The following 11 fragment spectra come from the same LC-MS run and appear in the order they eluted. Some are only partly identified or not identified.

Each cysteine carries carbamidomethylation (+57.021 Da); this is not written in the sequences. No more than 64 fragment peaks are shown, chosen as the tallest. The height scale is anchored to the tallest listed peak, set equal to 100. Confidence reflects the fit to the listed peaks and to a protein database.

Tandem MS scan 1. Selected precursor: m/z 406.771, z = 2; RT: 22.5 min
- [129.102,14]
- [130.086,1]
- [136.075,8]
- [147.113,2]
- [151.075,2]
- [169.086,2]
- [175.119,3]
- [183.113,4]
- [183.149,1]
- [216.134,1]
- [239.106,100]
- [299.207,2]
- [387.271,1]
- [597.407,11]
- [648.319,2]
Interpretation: SKPILVR
Confidence: possible, 50%
Other possibilities: none in contention
Ion assignments: 175.119 y1; 216.134 b2; 299.207 y5++; 387.271 y3; 597.407 y5

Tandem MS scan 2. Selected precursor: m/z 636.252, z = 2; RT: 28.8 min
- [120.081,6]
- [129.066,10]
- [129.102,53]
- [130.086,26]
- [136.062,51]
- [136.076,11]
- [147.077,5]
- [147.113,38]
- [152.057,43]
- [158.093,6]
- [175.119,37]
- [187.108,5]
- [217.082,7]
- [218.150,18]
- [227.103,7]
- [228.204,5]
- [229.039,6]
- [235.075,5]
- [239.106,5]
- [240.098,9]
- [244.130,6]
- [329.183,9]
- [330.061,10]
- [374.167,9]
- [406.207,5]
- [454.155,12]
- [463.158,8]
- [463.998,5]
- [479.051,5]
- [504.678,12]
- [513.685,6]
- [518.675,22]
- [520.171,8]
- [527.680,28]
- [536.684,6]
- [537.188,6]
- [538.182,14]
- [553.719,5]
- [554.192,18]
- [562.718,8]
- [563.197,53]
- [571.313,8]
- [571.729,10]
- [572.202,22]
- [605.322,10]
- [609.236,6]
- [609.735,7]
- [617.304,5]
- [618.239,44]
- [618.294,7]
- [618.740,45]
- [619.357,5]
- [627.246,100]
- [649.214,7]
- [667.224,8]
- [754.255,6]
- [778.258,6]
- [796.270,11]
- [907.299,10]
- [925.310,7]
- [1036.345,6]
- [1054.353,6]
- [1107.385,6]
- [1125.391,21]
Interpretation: EQLEEEEEAK with a calcium ion in place of two protons (+37.947 Da) (unlocalised)
Confidence: probable, 90%
Other possibilities: none in contention
Ion assignments: 129.102 y1-H2O; 130.086 y1-NH3; 147.113 y1; 218.150 y2; 240.098 b2-H2O; 329.183 y3-H2O; 520.171 b4-H2O; 538.182 b4; 571.729 y9++; 627.246 parent-H2O++; 649.214 b5-H2O; 667.224 b5; 778.258 b6-H2O; 796.270 b6; 907.299 b7-H2O; 925.310 b7; 1036.345 b8-H2O; 1054.353 b8; 1107.385 b9-H2O; 1125.391 b9

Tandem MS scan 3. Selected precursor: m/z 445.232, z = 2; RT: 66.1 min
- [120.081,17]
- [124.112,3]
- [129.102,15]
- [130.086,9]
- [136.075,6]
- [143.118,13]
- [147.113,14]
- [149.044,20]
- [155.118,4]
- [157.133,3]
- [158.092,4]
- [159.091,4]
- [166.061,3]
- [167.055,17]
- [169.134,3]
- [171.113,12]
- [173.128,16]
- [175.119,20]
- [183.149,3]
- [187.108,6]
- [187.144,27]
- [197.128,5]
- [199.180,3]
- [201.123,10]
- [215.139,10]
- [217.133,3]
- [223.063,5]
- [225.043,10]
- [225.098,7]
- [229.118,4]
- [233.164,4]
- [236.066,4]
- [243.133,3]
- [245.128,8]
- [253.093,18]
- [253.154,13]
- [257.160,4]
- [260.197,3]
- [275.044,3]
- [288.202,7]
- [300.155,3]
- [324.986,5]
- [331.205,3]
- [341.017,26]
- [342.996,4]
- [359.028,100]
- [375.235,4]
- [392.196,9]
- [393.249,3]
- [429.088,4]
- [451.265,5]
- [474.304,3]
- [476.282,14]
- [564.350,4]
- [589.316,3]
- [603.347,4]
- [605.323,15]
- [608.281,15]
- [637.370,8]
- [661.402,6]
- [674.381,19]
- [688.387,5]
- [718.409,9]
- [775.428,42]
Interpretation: not identified

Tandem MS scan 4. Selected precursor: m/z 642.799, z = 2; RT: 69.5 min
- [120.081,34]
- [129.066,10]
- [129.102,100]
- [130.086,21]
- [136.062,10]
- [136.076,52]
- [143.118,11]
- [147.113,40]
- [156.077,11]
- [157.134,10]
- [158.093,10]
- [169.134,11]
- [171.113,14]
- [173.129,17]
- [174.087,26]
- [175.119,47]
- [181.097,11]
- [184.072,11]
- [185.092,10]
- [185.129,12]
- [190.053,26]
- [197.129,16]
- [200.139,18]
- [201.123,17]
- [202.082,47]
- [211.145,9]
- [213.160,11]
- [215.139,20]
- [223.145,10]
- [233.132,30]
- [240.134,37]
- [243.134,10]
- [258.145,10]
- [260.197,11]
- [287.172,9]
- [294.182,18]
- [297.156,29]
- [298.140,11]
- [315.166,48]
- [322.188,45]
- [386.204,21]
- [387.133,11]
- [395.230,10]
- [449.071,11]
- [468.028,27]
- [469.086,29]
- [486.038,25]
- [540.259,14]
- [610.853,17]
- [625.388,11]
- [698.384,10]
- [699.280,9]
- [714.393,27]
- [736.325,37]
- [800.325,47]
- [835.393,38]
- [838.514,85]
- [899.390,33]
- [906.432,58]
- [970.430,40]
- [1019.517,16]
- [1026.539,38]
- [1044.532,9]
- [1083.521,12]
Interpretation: NSLAVTM[+15.9949]DDFR
Confidence: confident, 99%
Other possibilities: none in contention
Calculated monoisotopic mass: 1283.5816 Da
Bonds covered: 7 of 10
Termini: one end was not made by the enzyme
Ion assignments: 120.081 F immonium; 158.093 y1-NH3; 174.087 a2; 175.119 y1; 184.072 b2-H2O; 202.082 b2; 287.172 a3; 297.156 b3-H2O; 298.140 b3-NH3; 315.166 b3; 322.188 y2; 386.204 b4; 699.280 y5; 736.325 y6-CH4SO; 800.325 y6; 835.393 y7-CH4SO; 899.390 y7; 906.432 y8-CH4SO; 970.430 y8; 1019.517 y9-CH4SO; 1083.521 y9

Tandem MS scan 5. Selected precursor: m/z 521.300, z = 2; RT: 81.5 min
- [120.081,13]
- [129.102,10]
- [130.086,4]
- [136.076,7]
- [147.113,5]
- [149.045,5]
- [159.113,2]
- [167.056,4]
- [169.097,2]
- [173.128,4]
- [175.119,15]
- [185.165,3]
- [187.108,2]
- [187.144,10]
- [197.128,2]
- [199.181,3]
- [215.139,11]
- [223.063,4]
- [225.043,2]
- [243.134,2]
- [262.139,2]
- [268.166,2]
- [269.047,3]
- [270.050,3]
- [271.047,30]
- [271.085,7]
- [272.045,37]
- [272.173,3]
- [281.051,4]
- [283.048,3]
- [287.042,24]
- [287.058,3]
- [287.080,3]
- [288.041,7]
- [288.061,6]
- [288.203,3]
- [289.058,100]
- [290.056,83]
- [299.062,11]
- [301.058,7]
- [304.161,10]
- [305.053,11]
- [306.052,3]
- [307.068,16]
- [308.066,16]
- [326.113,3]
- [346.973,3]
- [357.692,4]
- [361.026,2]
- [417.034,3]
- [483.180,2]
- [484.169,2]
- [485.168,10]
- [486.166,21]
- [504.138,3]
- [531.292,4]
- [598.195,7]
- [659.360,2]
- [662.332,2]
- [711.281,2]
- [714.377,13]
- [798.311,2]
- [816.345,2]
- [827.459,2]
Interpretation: TLIPEAELR
Confidence: possible, 45%
Other possibilities: none in contention
Ion assignments: 175.119 y1; 187.144 a2; 197.128 b2-H2O; 215.139 b2; 288.203 y2; 357.692 y6++; 714.377 y6; 827.459 y7

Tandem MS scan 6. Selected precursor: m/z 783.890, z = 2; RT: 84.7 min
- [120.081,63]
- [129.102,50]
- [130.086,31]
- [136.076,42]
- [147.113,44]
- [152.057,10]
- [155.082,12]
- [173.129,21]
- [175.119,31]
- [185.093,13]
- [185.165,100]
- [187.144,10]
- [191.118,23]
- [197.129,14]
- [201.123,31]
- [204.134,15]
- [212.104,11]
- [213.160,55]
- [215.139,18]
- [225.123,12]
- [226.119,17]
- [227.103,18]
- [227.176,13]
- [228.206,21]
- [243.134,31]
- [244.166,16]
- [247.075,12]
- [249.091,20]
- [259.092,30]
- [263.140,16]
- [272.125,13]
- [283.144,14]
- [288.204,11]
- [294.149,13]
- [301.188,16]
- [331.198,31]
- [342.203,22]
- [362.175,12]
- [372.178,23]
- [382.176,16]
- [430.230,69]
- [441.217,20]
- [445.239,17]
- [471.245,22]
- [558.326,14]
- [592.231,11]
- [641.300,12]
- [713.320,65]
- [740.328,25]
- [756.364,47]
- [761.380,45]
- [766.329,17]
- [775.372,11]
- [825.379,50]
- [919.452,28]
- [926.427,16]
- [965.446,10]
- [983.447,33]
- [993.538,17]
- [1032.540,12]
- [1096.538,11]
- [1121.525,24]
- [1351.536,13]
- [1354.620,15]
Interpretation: VIEQ[+0.9840]LGTPSAEFM[+15.9949]K
Confidence: confident, 99%
Other possibilities: none in contention
Calculated monoisotopic mass: 1565.7647 Da
Bonds covered: 10 of 13
Ion assignments: 120.081 F immonium; 129.102 y1-H2O; 130.086 y1-NH3; 147.113 y1; 185.165 a2; 213.160 b2; 294.149 y2; 342.203 b3; 372.178 internal IEQ[+0.9840]; 441.217 y3; 471.245 b4; 641.300 y5; 761.380 y7-CH4SO; 775.372 parent-NH3++; 825.379 y7; 919.452 y9-CH4SO; 926.427 y8; 965.446 y9-H2O; 983.447 y9; 1032.540 y10-CH4SO; 1096.538 y10; 1354.620 y12

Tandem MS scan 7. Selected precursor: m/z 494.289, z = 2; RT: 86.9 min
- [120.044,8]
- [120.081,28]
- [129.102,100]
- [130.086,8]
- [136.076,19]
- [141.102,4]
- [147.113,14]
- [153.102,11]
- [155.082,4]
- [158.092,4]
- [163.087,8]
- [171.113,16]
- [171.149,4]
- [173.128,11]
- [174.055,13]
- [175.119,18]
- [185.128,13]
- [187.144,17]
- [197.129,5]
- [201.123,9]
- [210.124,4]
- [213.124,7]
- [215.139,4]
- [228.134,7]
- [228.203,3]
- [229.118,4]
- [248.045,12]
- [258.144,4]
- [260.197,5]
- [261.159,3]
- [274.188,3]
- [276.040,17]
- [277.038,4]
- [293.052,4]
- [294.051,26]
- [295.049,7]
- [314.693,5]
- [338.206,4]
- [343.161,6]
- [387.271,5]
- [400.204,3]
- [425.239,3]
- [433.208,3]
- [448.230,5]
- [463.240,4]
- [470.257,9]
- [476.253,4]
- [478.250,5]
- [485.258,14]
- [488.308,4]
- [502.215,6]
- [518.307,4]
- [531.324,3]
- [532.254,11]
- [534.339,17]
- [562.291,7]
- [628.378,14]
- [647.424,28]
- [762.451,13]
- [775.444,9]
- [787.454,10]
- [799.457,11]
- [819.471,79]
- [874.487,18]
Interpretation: ISGELDILK
Confidence: probable, 90%
Other possibilities: none in contention
Calculated monoisotopic mass: 986.5648 Da
Bonds covered: 6 of 8
Termini: one end was not made by the enzyme
Ion assignments: 129.102 y1-H2O; 130.086 y1-NH3; 147.113 y1; 173.128 a2; 201.123 b2; 258.144 b3; 260.197 y2; 488.308 y4; 787.454 y7; 874.487 y8

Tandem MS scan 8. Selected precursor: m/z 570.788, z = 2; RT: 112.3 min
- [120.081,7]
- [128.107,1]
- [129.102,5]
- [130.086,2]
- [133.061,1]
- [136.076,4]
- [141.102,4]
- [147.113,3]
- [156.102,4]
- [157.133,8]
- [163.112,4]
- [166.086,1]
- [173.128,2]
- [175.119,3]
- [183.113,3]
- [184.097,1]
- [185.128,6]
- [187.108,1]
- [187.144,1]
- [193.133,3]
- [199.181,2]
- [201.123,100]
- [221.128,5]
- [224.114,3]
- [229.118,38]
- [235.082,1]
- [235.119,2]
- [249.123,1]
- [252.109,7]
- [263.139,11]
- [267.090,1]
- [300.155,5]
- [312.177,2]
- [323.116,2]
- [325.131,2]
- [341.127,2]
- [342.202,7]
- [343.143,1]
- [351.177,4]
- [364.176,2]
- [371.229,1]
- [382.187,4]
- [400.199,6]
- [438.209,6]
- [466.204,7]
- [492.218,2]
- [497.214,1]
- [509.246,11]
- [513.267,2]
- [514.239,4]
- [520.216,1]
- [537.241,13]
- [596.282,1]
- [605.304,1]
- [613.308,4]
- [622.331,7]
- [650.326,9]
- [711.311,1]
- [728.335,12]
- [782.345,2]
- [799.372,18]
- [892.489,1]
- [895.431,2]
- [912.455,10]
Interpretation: DILADVNHPF
Confidence: confident, 99%
Other possibilities: none in contention
Calculated monoisotopic mass: 1139.5611 Da
Bonds covered: 8 of 9
Termini: one end was not made by the enzyme
Ion assignments: 120.081 F immonium; 157.133 internal LA-CO; 166.086 y1; 185.128 internal LA; 201.123 a2; 224.114 internal NH-CO; 229.118 b2; 235.119 internal HP; 252.109 internal NH; 263.139 y2; 300.155 internal LAD; 342.202 b3; 351.177 internal VNH; 382.187 y3-H2O; 400.199 y3; 466.204 internal DVNH; 497.214 y4-NH3; 514.239 y4; 596.282 y5-NH3; 613.308 y5; 711.311 y6-NH3; 728.335 y6; 782.345 y7-NH3; 799.372 y7; 895.431 y8-NH3; 912.455 y8

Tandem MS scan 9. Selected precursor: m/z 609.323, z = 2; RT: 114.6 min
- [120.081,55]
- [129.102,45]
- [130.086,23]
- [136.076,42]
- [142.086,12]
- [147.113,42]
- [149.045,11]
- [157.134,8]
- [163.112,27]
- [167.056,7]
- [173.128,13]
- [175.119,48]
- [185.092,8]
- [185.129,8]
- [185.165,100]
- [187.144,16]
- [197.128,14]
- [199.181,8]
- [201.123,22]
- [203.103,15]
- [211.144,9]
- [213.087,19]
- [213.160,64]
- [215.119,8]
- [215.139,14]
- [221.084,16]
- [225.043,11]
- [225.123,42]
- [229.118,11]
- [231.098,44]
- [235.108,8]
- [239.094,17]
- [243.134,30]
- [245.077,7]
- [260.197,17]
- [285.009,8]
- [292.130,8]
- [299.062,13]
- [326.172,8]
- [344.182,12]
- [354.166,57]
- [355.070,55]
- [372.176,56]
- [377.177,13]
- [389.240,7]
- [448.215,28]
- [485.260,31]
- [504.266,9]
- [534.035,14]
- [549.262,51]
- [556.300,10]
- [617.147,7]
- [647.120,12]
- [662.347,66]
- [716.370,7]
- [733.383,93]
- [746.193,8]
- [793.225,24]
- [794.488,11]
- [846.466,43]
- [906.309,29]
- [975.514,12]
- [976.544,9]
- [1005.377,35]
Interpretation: [+42.0106]-VTELALTASDR
Confidence: probable, 90%
Other possibilities: none in contention
Calculated monoisotopic mass: 1216.6299 Da
Bonds covered: 9 of 10
Ion assignments: 142.086 b1; 175.119 y1; 215.139 a2; 225.123 b2-H2O; 243.134 b2; 344.182 a3; 354.166 b3-H2O; 372.176 b3; 377.177 y3; 448.215 y4; 485.260 b4; 549.262 y5; 556.300 b5; 662.347 y6; 733.383 y7; 846.466 y8; 975.514 y9

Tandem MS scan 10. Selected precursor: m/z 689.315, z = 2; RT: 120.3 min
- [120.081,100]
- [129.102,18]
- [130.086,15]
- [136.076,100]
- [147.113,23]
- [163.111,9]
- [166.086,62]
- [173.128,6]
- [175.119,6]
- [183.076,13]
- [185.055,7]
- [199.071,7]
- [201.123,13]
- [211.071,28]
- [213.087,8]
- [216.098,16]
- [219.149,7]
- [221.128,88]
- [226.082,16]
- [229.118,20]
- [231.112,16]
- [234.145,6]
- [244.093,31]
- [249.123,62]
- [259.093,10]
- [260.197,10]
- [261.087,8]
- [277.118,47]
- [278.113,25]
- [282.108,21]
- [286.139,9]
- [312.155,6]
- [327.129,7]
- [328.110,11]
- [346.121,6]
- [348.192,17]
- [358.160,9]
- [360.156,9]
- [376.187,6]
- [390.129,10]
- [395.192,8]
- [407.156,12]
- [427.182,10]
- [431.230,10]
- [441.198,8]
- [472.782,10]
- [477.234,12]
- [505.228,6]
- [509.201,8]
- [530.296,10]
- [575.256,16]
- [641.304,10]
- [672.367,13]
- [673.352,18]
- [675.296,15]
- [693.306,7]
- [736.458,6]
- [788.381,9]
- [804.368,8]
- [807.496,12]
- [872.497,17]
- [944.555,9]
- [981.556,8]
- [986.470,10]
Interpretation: TFVEESIYNEF
Confidence: confident, 99%
Other possibilities: none in contention
Calculated monoisotopic mass: 1376.6136 Da
Bonds covered: 5 of 10
Termini: one end was not made by the enzyme
Ion assignments: 120.081 F immonium; 136.076 Y immonium; 166.086 y1; 173.128 internal SI-CO; 201.123 internal SI; 216.098 internal NE-CO; 221.128 a2; 226.082 internal NE-H2O; 229.118 internal VE; 231.112 b2-H2O; 244.093 internal NE; 249.123 b2; 259.093 internal EE; 277.118 y2-H2O; 278.113 internal YN; 346.121 internal EES; 348.192 b3; 358.160 internal VEE; 376.187 internal FVE; 407.156 internal YNE; 477.234 b4; 505.228 internal FVEE; 675.296 b6-H2O; 693.306 b6; 788.381 b7-H2O

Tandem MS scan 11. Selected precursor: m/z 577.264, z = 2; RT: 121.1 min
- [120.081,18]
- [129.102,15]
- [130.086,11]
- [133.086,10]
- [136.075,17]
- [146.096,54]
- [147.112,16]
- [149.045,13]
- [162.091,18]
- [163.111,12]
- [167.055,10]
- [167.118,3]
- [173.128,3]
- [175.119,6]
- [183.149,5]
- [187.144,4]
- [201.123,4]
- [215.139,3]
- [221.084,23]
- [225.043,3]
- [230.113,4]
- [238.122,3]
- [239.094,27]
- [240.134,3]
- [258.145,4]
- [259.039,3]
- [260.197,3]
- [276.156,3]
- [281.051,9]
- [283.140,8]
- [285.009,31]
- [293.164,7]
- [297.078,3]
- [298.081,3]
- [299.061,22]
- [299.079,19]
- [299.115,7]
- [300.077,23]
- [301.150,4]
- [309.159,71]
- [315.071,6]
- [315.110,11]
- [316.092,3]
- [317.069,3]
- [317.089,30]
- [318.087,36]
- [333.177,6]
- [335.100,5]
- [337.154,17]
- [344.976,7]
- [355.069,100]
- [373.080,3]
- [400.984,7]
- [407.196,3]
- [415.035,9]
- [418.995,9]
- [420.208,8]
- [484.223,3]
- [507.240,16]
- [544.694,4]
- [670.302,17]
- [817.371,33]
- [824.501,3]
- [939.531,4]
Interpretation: [+26.0157]-YFFYSSGEK
Confidence: probable, 85%
Other possibilities: none in contention
Calculated monoisotopic mass: 1152.5128 Da
Bonds covered: 7 of 8
Ion assignments: 120.081 F immonium; 129.102 y1-H2O; 130.086 y1-NH3; 136.075 Y immonium; 147.112 y1; 162.091 a1; 258.145 y2-H2O; 276.156 y2; 309.159 a2; 333.177 y3; 337.154 b2; 420.208 y4; 484.223 b3; 507.240 y5; 670.302 y6; 817.371 y7

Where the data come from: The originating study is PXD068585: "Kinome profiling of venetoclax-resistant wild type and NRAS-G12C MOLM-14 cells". Sample species: Homo sapiens. The study asks how acute myeloid leukemia cells become resistant to venetoclax and gilteritinib, with RAS pathway stimulation as the suspected cause. Kinome profiling by multiplexed kinase inhibitor bead enrichment compared MOLM-14 cells with wild type or G12C-mutant NRAS, either treatment-naive or venetoclax resistant. Recorded for this sample: strain: MOLM-14; material: cells; genotype: NRAS G12C; extract: multiplexed kinase inhibitor bead enrichment. Enzyme: trypsin. Mass spectrometer: Q Exactive HF. Fragmentation method: HCD.